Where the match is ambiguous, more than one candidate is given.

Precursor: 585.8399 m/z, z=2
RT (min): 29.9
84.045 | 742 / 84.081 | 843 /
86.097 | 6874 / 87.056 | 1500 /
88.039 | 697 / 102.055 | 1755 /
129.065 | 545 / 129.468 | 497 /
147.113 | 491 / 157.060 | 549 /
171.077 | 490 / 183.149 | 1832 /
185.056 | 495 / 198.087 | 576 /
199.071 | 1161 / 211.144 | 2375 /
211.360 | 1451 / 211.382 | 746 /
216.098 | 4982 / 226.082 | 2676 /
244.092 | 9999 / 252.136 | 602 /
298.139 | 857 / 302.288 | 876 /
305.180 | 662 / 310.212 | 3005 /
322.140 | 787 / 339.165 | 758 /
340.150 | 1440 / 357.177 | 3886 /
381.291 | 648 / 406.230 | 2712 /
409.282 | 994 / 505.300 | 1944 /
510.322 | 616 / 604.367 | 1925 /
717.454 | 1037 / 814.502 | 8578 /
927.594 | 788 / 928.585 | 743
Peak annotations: y1 = 147.113, y3 = 305.180, y4 = 406.230, y5 = 505.300, y6 = 604.367, y7 = 717.454, y8 = 814.502, y9 = 927.594, b2 = 244.092, b3 = 357.177, b2-H2O = 226.082, b3-H2O = 339.165, b3-NH3 = 340.150, a1 = 87.056, a2 = 216.098, int(LP-CO) = 183.149, int(LP) = 211.144, int(PLV) = 310.212, int(PLVV) = 409.282, imm. E-H2O = 84.045, imm. K-NH3 = 84.081, imm. L/I = 86.097, imm. E = 102.055
Possible peptides:
1) NELPLVVTSAK (confidence 99%)
Modifications: none
Theoretical neutral mass: 1169.6656 Da
Matched intensity: 83%
Backbone bonds with an ion: 8 of 10
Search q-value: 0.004
Neutral mass: 1169.665 Da
Stretches of unproven order: N1-E2, S9-A10

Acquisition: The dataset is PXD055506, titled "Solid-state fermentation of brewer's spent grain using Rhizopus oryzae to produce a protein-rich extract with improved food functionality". The study covers Hordeum vulgare and Rhizopus arrhizus. The sample: treatment: solid-state fermentation with Rhizopus oryzae; material: brewer's spent grain. Protein cleavage by trypsin. The fragmentation method was HCD, and the measurements were made on Q Exactive HF.